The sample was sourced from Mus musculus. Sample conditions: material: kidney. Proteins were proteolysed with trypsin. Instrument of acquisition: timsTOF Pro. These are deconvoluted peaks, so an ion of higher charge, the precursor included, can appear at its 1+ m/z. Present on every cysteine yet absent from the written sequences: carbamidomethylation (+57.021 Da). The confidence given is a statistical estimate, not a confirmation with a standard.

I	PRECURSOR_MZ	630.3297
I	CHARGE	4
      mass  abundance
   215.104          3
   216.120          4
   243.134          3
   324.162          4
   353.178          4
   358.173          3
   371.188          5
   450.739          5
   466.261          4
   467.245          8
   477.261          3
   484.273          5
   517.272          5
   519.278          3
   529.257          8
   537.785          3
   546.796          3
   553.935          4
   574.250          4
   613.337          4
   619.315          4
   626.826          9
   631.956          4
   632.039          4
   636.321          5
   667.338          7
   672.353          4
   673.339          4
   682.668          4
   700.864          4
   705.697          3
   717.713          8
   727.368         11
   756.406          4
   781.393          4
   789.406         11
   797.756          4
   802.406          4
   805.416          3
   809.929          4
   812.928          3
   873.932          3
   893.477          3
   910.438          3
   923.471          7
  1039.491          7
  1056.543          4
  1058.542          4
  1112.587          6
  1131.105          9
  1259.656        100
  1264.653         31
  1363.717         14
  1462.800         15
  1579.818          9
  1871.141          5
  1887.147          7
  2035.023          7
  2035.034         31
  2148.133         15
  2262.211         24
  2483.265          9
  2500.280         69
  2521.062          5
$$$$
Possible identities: {"QEILENK[hydroxyisobutyryl]DVVVQHVHFDGLGR": "good, 90%"}
Modified residues: hydroxyisobutyrylation on K7 | Molecular formula: C111H176N32O35 | Monoisotopic mass: 2517.2976 Da | Explained intensity: 52% | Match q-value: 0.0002 | Source protein: Sorting and assembly machinery component 50 homolog (Samm50, Q8BGH2) | Taxon: Mus musculus
Explained peaks: y6-NH3++ = 324.162 | b3-H2O = 353.178 | b3 = 371.188 | y8++ = 450.739 | b4-H2O = 466.261 | b4-NH3 = 467.245 | b4 = 484.273 | y5 = 517.272 | y18++++ = 537.785 | b10-NH3++ = 619.315 | b6 = 727.368 | y14++ = 789.406 | b13++ = 809.929 | b7-H2O = 923.471 | b8-NH3 = 1039.491 | y19++ = 1131.105 | p++ = 1259.656 | y11 = 1264.653 | y12 = 1363.717 | y13 = 1462.800 | y17 = 2035.034 | y18 = 2148.133